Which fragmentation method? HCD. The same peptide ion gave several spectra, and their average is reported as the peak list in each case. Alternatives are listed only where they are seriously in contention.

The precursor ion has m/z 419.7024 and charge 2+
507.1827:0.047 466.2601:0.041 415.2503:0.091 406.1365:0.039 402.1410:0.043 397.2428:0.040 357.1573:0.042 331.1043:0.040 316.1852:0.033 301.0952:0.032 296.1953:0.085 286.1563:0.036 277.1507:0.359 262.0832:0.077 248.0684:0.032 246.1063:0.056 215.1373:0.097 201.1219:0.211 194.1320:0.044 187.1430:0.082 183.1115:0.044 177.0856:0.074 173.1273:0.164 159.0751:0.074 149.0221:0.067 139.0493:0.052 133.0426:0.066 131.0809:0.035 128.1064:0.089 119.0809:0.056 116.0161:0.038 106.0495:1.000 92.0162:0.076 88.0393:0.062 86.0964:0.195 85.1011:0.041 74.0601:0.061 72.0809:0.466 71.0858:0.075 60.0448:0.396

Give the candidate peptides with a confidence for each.
VTITC(cam)SAS (very high)

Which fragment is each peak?
imm S (60.0448); imm V (72.0809); imm T (74.0601); imm L/I (86.0964); y1-18 (88.0393); y1 (106.0495); imm C(cam) (133.0426); y2-18 (159.0751); a2 (173.1273); y2 (177.0856); b2-18 (183.1115); int. TI-28 (187.1430); b2 (201.1219); int. TI (215.1373); y3-18 (246.1063); int. C(cam)S (248.0684); int. TC(cam) (262.0832); b3-18 (296.1953); int. TIT (316.1852); b4-18 (397.2428); y4-18 (406.1365); b4 (415.2503); y5-18 (507.1827)

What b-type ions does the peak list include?
b2 and b4.

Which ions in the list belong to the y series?
y1 and y2.

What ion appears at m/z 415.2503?
The ion b4 gives the peak at m/z 415.2503; it corresponds to the first 4 residues (VTIT), charge 1+.

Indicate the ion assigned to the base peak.
Assignment for m/z 106.0495: y1, i.e. the last residue (S), charge 1+.